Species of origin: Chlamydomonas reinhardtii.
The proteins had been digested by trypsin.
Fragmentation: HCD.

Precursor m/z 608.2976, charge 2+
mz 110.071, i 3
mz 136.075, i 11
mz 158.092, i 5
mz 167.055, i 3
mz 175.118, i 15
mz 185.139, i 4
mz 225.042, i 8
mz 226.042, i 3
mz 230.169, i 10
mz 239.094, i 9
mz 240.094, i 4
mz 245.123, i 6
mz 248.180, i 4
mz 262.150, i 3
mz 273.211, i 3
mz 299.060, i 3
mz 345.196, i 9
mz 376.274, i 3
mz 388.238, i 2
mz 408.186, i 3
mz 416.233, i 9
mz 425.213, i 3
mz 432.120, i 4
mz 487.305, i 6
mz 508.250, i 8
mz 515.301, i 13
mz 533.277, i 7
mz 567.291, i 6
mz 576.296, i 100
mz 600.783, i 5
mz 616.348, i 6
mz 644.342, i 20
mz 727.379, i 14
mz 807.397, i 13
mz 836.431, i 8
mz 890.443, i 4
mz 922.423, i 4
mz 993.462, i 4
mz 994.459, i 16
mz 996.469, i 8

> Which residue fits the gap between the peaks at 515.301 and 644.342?
The peaks are 129.041 apart, matching glutamate (E) with residue mass 129.043.

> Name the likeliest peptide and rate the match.
[TMT6plex]-DAVEM[Oxidation]YSR
ID confidence: firm

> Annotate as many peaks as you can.
m/z 136.08: Imm-Y
m/z 158.09: y1-17
m/z 175.12: y1
m/z 230.17: intact tag
m/z 245.12: y2-17
m/z 262.15: y2
m/z 345.20: b1
m/z 388.24: a2
m/z 408.19: y3-17
m/z 416.23: b2
m/z 425.21: y3
m/z 487.31: a3
m/z 508.25: y4-64
m/z 515.30: b3
m/z 576.30: prec-64(2+)
m/z 616.35: a4
m/z 644.34: b4
m/z 727.38: b5-64
m/z 807.40: y7-64
m/z 890.44: b6-64

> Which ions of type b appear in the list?
b1, b2, b3 and b4.

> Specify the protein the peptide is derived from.
Intraflagellar transport protein 172 (IFT172, Q5DM57), residues 947 to 954.